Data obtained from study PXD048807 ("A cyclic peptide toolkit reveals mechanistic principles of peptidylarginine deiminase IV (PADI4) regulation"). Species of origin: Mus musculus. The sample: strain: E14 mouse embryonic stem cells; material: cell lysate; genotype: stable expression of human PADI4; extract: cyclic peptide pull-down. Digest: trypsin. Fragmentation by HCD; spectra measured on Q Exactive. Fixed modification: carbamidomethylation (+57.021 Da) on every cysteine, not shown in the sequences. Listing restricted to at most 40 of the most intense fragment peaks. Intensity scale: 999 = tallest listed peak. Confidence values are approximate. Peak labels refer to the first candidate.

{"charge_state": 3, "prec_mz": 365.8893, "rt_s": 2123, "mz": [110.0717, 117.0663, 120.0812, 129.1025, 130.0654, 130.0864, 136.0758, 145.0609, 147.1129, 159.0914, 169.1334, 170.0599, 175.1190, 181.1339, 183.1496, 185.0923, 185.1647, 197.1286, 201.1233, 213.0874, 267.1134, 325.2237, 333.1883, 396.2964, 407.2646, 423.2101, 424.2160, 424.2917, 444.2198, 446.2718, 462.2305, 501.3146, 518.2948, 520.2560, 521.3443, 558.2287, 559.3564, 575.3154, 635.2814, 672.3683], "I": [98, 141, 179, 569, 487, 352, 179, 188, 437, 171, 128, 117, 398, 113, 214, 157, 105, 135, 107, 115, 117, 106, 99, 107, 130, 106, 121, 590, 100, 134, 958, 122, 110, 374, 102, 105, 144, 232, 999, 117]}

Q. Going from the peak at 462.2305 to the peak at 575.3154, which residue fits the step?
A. The match is leucine or isoleucine (L/I): gap 113.0849, residue mass 113.0841.

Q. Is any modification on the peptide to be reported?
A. No reportable modification.

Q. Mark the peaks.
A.
y1	175.1190
y4	462.2305
y5	575.3154
y6	672.3683
b3	325.2237
b4	424.2917
b5	521.3443
y4-18	444.2198
b4-17	407.2646
a4	396.2964

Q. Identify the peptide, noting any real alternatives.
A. KVPVPIGTER
Chance of being right: 0.99

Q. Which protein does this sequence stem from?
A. Ankyrin repeat domain-containing protein 17 (Ankrd17, Q99NH0), residues 2422 to 2431.